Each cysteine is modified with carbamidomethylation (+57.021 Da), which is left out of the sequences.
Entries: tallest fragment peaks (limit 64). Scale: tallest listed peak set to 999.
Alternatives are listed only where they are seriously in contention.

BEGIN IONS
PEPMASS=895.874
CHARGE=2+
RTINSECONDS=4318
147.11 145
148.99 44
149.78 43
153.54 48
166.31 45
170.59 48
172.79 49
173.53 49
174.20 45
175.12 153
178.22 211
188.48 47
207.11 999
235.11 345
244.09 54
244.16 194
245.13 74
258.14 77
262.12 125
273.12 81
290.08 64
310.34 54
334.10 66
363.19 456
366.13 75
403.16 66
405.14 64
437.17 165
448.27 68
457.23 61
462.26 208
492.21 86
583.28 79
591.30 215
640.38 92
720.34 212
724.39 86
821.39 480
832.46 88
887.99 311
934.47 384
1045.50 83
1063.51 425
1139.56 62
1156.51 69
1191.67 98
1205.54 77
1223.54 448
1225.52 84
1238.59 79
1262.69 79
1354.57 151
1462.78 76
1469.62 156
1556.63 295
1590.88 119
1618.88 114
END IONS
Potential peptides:
- AYSDMCELTEEVSEK	firm, 99%
Elemental formula: C73H115N17O31S2 | Theoretical neutral mass: 1789.7386 Da | Intensity explained: 64% | Taxon: Homo sapiens | Order not fixed by the main ion series: A1-Y2, S13-E14
Peaks accounted for: y1 = 147.11, y3 = 363.19, y4 = 462.26, y5 = 591.30, y6 = 720.34, y7 = 821.39, y8 = 934.47, y9 = 1063.51, y10 = 1223.54, y11 = 1354.57, y12 = 1469.62, y13 = 1556.63, b2 = 235.11, b4 = 437.17, y2-H2O = 258.14, y9-H2O = 1045.50, y10-H2O = 1205.54, a2 = 207.11, internal-CE = 290.08, internal-SDM = 334.10, internal-YSD = 366.13, internal-CEL = 403.16

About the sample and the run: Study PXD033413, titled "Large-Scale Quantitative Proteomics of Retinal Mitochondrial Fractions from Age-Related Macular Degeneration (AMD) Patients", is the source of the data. Sampled organism(s): Homo sapiens. RPE pellets freeze/thawed, differential centrifugation to organelle-enriched fraction; surfactant cocktail extraction, precipitation, on-pellet tryptic digestion; nano-LC (65 cm C18, 180 min) Orbitrap Fusion Lumos DDA, HCD, 240k MS1 (IonStar label-free). Recorded for this sample: material: retinal pigment epithelium, organelle-enriched fraction; clinical group: early AMD (Minnesota Grading System stage 2). Proteins were proteolysed with trypsin. The mass spectrometer used for acquisition was Orbitrap Fusion Lumos.